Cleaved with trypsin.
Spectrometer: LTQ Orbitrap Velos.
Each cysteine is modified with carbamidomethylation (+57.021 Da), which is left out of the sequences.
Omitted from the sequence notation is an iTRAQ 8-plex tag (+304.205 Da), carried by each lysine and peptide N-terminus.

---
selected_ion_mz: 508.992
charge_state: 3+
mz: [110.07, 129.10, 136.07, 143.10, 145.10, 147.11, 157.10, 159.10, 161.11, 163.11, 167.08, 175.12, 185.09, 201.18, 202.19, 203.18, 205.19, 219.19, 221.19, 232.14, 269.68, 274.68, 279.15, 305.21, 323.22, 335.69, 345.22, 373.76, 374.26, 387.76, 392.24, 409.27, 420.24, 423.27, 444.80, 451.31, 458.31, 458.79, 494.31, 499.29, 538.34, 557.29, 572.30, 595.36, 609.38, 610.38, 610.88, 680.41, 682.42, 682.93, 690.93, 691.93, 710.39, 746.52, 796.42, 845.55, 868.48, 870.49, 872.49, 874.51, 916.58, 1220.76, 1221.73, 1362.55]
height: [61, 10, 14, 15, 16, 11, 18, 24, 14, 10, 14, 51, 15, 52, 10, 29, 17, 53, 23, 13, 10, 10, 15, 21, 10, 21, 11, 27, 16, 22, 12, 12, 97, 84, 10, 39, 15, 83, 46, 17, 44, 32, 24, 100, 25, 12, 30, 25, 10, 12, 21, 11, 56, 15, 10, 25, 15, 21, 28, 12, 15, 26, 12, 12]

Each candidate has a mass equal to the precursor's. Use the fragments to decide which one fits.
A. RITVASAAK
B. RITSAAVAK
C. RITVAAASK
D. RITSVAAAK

Best fit: C
Matching b and y ions: 5 for A, 1 for B, 11 for C and 1 for D.

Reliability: 0.98
Peak labels: 269.68 y2++, 305.21 whole tag, 387.76 b4++, 423.27 b5++, 451.31 y1, 458.79 b6++, 494.31 b7++, 538.34 y2, 609.38 y3, 680.41 y4, 845.55 b5, 916.58 b6